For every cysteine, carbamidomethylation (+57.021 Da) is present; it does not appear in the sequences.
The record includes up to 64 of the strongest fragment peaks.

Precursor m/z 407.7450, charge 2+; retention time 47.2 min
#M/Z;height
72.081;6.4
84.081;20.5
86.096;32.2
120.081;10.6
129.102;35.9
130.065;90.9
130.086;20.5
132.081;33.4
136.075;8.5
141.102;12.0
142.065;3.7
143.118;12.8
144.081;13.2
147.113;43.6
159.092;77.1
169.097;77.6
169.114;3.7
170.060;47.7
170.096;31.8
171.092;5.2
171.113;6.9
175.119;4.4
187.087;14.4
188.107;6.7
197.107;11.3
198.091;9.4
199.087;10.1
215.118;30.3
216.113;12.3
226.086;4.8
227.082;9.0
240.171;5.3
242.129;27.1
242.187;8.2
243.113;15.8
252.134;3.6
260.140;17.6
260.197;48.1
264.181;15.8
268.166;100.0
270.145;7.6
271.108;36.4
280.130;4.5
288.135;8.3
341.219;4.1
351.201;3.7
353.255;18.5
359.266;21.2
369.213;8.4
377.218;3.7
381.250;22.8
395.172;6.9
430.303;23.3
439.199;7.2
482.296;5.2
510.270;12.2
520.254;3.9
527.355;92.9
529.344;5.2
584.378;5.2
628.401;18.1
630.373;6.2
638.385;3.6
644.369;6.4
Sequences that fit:
  WTPAVLK (confidence 99%)
Modified residues: none
Precursor error: +0.7 ppm
Explained intensity: 49%
Taxon: Toxoplasma gondii
Residues whose order the peaks leave open: none
What each peak is: 147.113 [y1]; 260.197 [y2]; 359.266 [y3]; 430.303 [y4]; 527.355 [y5]; 264.181 [y5^2]; 628.401 [y6]; 288.135 [b2]; 129.102 [y1-H2O]; 130.086 [y1-NH3]; 242.187 [y2-H2O]; 260.140 [a2]; 252.134 [int TPA-H2O]; 268.166 [int PAV]; 270.145 [int TPA]; 369.213 [int TPAV]; 381.250 [int PAVL]; 72.081 [immonium V]; 84.081 [immonium K-NH3]; 86.096 [immonium L/I]; 159.092 [immonium W]

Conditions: The sample was sourced from Toxoplasma gondii ME49. Recorded for this sample: strain: ME49; extract: in-gel tryptic digest. The protein sample was treated with trypsin for digestion. Acquisition instrument: Orbitrap Eclipse.